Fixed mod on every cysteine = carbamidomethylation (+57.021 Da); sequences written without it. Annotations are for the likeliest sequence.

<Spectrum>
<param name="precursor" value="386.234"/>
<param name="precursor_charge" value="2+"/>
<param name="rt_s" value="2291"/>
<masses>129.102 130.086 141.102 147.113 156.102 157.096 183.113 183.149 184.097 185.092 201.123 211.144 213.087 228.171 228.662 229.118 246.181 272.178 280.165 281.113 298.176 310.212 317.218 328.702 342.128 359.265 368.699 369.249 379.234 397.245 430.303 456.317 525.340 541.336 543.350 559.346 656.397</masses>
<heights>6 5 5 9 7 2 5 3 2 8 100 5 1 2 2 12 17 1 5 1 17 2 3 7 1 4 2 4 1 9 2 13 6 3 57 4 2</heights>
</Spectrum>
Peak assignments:
m/z 147.11: y(1)
m/z 246.18: y(2)
m/z 359.27: y(3)
m/z 456.32: y(4)
m/z 228.66: y(4)(2+)
m/z 543.35: y(5)
m/z 272.18: y(5)(2+)
m/z 229.12: b(2)
m/z 129.10: y(1)-18
m/z 130.09: y(1)-17
m/z 228.17: y(2)-18
m/z 525.34: y(5)-18
m/z 201.12: a(2)
m/z 157.10: int. SP-28
m/z 183.15: int. PI-28
m/z 185.09: int. SP
m/z 211.14: int. PI
m/z 280.17: int. ISP-18
m/z 298.18: int. ISP
m/z 310.21: int. PIV
m/z 397.25: int. SPIV
Putative IDs: {"DISPIVK": "99%"}
Elemental formula: C35H62N8O11 | Monoisotopic mass: 770.4538 Da | Intensity explained: 85% | Cleavages seen: 5 of 6 | Protein match: Growth/differentiation factor 10 (GDF10, P55107) | Neutral mass: 770.453 Da | Order taken from the database: D1-I2

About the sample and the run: The sample under study is from Homo sapiens. Proteins were proteolysed with trypsin. Peptide fragmentation: HCD.